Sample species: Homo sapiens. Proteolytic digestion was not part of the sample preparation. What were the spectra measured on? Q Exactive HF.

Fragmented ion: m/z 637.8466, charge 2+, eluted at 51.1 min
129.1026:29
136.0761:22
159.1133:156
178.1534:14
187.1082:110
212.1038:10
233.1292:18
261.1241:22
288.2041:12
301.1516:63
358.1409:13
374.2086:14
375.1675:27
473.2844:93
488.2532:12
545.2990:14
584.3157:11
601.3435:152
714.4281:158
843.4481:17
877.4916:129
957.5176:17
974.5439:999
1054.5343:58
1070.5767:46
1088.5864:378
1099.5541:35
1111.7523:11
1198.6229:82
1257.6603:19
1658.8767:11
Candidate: SVNPYLQGQRL
Assignment confidence: 0.99
Alternative assignments: none close
Mods: none
Formula: C56H91N17O17
Intensity explained: 87%
Bond coverage: 7 of 10
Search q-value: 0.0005
From protein: Neuroendocrine protein 7B2 (SCG5, P05408)
Location: 182-192
Observed mass: 1273.679 Da
Identified fragments:
129.1026:29 ?
136.0761:22 immonium Y
159.1133:156 a2+
178.1534:14 ?
187.1082:110 b2+
212.1038:10 int. NP
233.1292:18 int. PY-CO
261.1241:22 int. PY
288.2041:12 y2+
301.1516:63 b3+
358.1409:13 ?
374.2086:14 int. PYL
375.1675:27 int. NPY
473.2844:93 y4+
488.2532:12 int. NPYL
545.2990:14 ?
584.3157:11 y5-NH3+
601.3435:152 y5+
714.4281:158 y6+
843.4481:17 ?
877.4916:129 y7+
957.5176:17 y8-NH3+
974.5439:999 y8+
1054.5343:58 ?
1070.5767:46 ?
1088.5864:378 y9+
1099.5541:35 ?
1111.7523:11 ?
1198.6229:82 ?
1257.6603:19 ?
1658.8767:11 ?